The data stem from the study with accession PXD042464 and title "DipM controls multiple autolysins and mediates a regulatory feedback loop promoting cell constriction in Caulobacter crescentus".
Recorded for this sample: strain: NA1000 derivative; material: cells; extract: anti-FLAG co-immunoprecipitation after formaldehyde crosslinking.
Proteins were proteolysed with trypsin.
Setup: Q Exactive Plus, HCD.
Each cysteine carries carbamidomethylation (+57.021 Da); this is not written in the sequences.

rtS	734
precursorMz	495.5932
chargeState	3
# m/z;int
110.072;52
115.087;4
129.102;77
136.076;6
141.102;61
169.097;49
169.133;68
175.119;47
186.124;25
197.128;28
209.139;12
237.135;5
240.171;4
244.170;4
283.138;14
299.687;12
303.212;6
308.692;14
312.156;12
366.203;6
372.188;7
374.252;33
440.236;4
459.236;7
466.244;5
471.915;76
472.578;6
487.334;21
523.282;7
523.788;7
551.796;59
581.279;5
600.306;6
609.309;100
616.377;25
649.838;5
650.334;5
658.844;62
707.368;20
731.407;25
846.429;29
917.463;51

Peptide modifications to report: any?
None to report.

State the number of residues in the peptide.
Residues: 14.

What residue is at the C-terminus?
Arginine [R].

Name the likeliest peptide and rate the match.
APVDGKADDELAKR
Confidence in the match: 99%

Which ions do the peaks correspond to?
141.102: a2; 169.097: b2; 169.133: internal PV-CO; 175.119: y1; 186.124: internal GK; 197.128: internal PV; 240.171: a3; 244.170: y4++; 299.687: y5-H2O++; 303.212: y2; 308.692: y5++; 312.156: internal PVD; 366.203: y6++; 372.188: internal DGKA; 374.252: y3; 459.236: y8++; 471.915: y13+++; 487.334: y4; 523.282: y9++; 523.788: y9++ isotope; 551.796: y10++; 600.306: y11-H2O++; 609.309: y11++; 616.377: y5; 649.838: y12-H2O++; 650.334: y12-NH3++; 658.844: y12++; 707.368: y13++; 731.407: y6; 846.429: y7; 917.463: y8